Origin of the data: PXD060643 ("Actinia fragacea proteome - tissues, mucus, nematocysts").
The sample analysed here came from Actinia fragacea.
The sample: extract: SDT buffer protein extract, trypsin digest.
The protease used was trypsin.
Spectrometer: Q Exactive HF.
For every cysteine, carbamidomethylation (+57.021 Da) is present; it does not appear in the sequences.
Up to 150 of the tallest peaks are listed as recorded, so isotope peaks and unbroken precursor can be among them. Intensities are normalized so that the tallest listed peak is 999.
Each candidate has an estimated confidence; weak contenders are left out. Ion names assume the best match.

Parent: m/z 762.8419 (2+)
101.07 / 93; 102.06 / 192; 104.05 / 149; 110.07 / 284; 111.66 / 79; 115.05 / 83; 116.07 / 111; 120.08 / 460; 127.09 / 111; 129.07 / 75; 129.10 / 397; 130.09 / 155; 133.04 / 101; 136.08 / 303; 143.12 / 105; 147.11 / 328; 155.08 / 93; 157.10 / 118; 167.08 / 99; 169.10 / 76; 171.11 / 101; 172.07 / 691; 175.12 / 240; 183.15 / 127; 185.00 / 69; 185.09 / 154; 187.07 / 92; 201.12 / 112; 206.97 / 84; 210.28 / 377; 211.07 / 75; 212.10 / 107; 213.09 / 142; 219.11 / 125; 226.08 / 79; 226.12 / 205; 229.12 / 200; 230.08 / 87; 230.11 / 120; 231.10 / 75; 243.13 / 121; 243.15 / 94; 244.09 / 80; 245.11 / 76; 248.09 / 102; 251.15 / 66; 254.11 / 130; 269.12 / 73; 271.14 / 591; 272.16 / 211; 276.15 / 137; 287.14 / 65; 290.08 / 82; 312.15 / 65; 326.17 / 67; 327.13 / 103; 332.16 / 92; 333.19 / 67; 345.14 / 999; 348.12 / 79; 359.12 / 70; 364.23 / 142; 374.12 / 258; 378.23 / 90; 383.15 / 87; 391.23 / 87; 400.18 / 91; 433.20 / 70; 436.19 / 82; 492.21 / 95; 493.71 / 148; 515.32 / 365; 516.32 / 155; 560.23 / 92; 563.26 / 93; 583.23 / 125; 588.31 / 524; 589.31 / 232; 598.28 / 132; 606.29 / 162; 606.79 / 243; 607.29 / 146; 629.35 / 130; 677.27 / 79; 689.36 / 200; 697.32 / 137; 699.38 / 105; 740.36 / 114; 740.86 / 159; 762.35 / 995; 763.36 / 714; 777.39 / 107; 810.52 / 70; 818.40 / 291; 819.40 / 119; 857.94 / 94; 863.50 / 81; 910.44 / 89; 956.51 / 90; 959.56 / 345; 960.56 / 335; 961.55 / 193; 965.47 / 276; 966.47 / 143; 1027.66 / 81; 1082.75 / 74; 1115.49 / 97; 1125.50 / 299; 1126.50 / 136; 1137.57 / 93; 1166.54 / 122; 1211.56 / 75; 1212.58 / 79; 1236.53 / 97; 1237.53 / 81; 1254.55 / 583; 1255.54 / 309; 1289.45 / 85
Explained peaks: 147.11 [y1] | 333.19 [y2] | 588.31 [y5] | 689.36 [y6] | 818.40 [y7] | 965.47 [y8] | 1125.50 [y9] | 563.26 [y9^2+] | 1254.55 [y10] | 172.07 [b2] | 271.14 [b3] | 400.18 [b4] | 129.10 [y1-18] | 130.09 [y1-17] | 1236.53 [y10-18] | 254.11 [b3-17] | 383.15 [b4-17] | 243.15 [a3] | 102.06 [immonium E] | 120.08 [immonium F] | 133.04 [immonium C(cam)] | 589.31 [y5 isotope] | 819.40 [y7 isotope] | 966.47 [y8 isotope] | 1126.50 [y9 isotope] | 1237.53 [y10-18 isotope] | 1255.54 [y10 isotope]
Suggested sequence: NGVECFETPTGWK [confident, 99%]
Calculated monoisotopic mass: 1523.6715 Da | Error: -1.5 ppm | Source protein: phosphoglucomutase (alpha-D-glucose-1,6-bisphosphate-dependent) (LOC116307973, A0A6P8J8R7) | Residues: 348-360 | Observed mass: 1523.669 Da | Order taken from the database: N1-G2, P9-G11